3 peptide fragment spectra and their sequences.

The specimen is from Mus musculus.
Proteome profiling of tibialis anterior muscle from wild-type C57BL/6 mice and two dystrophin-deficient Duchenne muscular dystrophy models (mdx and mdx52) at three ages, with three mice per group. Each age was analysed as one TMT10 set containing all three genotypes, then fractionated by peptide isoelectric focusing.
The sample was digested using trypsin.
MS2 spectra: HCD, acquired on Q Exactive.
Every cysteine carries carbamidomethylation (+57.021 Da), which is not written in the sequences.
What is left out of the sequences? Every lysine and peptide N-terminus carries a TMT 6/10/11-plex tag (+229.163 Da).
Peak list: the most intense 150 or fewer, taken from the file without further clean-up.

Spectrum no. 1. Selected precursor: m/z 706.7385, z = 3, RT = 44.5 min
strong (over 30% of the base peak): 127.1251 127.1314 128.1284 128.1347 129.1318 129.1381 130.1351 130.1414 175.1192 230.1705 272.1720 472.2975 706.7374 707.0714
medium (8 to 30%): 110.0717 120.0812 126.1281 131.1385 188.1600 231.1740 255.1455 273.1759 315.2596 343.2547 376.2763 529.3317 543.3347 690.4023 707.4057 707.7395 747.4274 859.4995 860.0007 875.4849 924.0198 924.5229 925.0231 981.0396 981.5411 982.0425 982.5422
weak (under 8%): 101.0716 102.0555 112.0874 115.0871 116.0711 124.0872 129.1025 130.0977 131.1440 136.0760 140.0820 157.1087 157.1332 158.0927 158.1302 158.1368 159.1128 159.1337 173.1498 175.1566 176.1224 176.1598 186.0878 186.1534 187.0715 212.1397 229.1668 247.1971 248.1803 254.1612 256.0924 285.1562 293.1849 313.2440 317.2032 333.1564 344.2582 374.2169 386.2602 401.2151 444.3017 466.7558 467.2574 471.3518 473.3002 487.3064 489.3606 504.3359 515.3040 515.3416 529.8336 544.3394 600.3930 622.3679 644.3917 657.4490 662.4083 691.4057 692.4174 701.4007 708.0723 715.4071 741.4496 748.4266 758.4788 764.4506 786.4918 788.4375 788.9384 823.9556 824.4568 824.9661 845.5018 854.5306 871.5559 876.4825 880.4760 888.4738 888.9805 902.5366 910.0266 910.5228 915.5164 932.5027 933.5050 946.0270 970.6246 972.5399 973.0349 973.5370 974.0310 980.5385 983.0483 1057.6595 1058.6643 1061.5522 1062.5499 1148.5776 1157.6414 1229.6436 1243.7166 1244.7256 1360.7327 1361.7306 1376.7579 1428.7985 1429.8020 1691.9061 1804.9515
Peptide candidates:
* LEAFGQGESVLKEPR, probability 99%
Formula: C89[13C]8H158N22[15N]2O28; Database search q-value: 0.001; Order taken from the database: none
Explained peaks: 272.1720 y2, 230.1705 cleaved tag, 129.1318 reporter ion, 128.1284 reporter ion, 129.1381 reporter ion, 130.1351 reporter ion, 128.1347 reporter ion, 130.1414 reporter ion, 707.0714 parent^3 isotope, 127.1314 reporter ion, 175.1192 y1, 127.1251 reporter ion, 472.2975 b2, 706.7374 parent^3, 131.1385 reporter ion, 126.1281 reporter ion, 543.3347 b3, 707.4057 parent^3 2nd isotope, 690.4023 b4, 343.2547 b1, 120.0812 imm. F, 315.2596 a1, 273.1759 y2 isotope, 924.5229 b13^2 isotope, 255.1455 y2-NH3, 859.4995 b12^2, 707.7395 parent^3 3rd isotope, 875.4849 b6, 231.1740 cleaved tag isotope, 529.3317 y7^2, 925.0231 b13^2 2nd isotope, 924.0198 b13^2, 747.4274 b5, 860.0007 b12^2 isotope, 691.4057 b4 isotope, 487.3064 int KE, 158.0927 y1-NH3, 662.4083 a4, 871.5559 y5, 1061.5522 b8, 473.3002 b2 isotope, 444.3017 a2, 888.4738 y14^2, 544.3394 b3 isotope, 112.0874 imm. R-NH3, 254.1612 y2-H2O, 1243.7166 y9, 932.5027 b7, 973.5370 b14^2 2nd isotope, 186.0878 int GQ, 102.0555 imm. E, 748.4266 b5 isotope, 600.3930 int LKE, 1244.7256 y9 isotope, 972.5399 b14^2, 823.9556 y13^2, 101.0716 imm. Q, 1148.5776 b9, 876.4825 b6 isotope, 1057.6595 y7, 824.4568 y13^2 isotope, 157.1087 y1-H2O, 758.4788 y4, 529.8336 y7^2 isotope, 973.0349 b14^2 isotope, 1058.6643 y7 isotope, 176.1224 y1 isotope, 187.0715 int GE, 471.3518 int LK, 974.0310 b14^2 3rd isotope, 333.1564 int FGQ, 515.3416 a3, 1429.8020 y11 isotope, 1062.5499 b8 isotope, 970.6246 y6, 933.5050 b7 isotope, 788.4375 y12^2, 622.3679 y9^2, 131.1440 reporter ion, 401.2151 y3, 1229.6436 b10-H2O, 788.9384 y12^2 isotope, 657.4490 int SVLK, 1428.7985 y11, 888.9805 y14^2 isotope, 344.2582 b1 isotope, 1360.7327 b11, 915.5164 b13-NH3^2, 854.5306 y5-NH3, 741.4496 y4-NH3, 1361.7306 b11 isotope

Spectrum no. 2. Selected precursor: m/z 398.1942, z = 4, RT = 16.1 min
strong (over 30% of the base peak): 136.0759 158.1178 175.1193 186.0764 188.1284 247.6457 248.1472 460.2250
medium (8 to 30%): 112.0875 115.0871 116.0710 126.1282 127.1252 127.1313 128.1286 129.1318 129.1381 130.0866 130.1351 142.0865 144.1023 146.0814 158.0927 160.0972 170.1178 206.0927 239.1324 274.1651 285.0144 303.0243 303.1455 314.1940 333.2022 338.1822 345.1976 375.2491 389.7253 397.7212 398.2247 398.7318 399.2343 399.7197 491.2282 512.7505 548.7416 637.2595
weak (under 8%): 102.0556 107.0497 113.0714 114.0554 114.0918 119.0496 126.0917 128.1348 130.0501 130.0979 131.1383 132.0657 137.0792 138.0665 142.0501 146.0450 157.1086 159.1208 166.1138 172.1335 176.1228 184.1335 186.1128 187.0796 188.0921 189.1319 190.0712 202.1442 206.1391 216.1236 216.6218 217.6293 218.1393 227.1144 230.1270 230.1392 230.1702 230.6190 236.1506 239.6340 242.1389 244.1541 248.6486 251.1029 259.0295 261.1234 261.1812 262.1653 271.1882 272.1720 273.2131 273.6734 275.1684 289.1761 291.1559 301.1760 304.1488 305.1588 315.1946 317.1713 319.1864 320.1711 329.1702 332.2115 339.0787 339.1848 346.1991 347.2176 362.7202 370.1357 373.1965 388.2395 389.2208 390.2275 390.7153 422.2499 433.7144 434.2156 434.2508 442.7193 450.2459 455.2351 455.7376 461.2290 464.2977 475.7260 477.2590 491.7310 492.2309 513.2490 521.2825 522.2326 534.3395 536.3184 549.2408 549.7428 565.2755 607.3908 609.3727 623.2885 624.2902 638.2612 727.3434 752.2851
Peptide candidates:
* DDYSRDDYRR, probability 99%
Formula: C63[13C]4H101N20[15N]O24; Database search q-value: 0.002; Order taken from the database: S4-R5
Explained peaks: 247.6457 y3^2, 136.0759 imm. Y, 175.1193 y1, 460.2250 b2, 248.1472 y3^2 isotope, 129.1318 reporter ion, 239.1324 y3-NH3^2, 345.1976 b1, 126.1282 reporter ion, 491.2282 b6^2, 130.1351 reporter ion, 314.1940 y2-NH3, 112.0875 imm. R-NH3, 548.7416 b7^2, 129.1381 reporter ion, 127.1252 reporter ion, 127.1313 reporter ion, 128.1286 reporter ion, 158.0927 y1-NH3, 461.2290 b2 isotope, 623.2885 b3, 128.1348 reporter ion, 549.2408 b7^2 isotope, 230.1702 cleaved tag, 137.0792 imm. Y isotope, 248.6486 y3^2 2nd isotope, 522.2326 int DYSR, 491.7310 b6^2 isotope, 475.7260 y7-NH3^2, 239.6340 y3-NH3^2 isotope, 305.1588 y4^2, 433.7144 b5^2, 131.1383 reporter ion, 492.2309 b6^2 2nd isotope, 157.1086 y1-H2O, 346.1991 b1 isotope, 549.7428 b7^2 2nd isotope, 315.1946 y2-NH3 isotope, 624.2902 b3 isotope, 434.2156 b5^2 isotope, 477.2590 y3-NH3, 166.1138 y2^2, 176.1228 y1 isotope

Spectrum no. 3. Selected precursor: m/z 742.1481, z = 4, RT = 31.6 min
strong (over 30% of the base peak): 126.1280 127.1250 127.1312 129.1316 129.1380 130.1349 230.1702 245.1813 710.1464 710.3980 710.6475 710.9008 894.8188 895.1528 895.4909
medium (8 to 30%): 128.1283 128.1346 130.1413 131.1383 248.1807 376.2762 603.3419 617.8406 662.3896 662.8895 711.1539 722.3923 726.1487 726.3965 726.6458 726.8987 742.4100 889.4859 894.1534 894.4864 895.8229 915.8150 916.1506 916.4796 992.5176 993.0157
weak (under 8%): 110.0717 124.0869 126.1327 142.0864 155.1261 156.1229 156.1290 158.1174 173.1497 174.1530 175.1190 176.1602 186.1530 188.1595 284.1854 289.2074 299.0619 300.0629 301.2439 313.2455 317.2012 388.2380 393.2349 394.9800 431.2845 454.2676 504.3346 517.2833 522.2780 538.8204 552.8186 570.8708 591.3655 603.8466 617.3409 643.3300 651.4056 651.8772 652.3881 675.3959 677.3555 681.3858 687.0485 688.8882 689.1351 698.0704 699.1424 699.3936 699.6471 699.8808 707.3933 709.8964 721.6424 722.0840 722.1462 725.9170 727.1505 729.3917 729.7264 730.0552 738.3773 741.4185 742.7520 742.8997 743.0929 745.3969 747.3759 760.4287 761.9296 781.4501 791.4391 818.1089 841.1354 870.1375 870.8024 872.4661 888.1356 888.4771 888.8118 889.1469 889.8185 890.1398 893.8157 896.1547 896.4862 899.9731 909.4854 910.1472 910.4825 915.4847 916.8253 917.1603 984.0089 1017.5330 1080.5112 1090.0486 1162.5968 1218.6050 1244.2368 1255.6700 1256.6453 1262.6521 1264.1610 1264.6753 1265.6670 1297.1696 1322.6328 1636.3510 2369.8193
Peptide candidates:
* SAETEKEM(ox)ATM(ox)KEEFQK, probability 90%
Formula: C116[13C]16H217N25[15N]4O42S2; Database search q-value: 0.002; Order taken from the database: T4-E5, M8-T10, M11-K12
Explained peaks: 127.1250 reporter ion, 126.1280 reporter ion, 127.1312 reporter ion, 230.1702 cleaved tag, 129.1316 reporter ion, 130.1349 reporter ion, 129.1380 reporter ion, 726.6458 parent-CH4SO^4 2nd isotope, 128.1346 reporter ion, 726.3965 parent-CH4SO^4 isotope, 128.1283 reporter ion, 130.1413 reporter ion, 376.2762 y1, 131.1383 reporter ion, 726.1487 parent-CH4SO^4, 726.8987 parent-CH4SO^4 3rd isotope, 317.2012 b1, 651.4056 y3, 747.3759 b5, 552.8186 b6^2, 517.2833 b3, 617.3409 b7^2, 504.3346 y2, 909.4854 y5, 729.3917 b13^3, 707.3933 y7^2, 126.1327 reporter ion, 388.2380 b2, 675.3959 y7-CH4SO^2, 289.2074 a1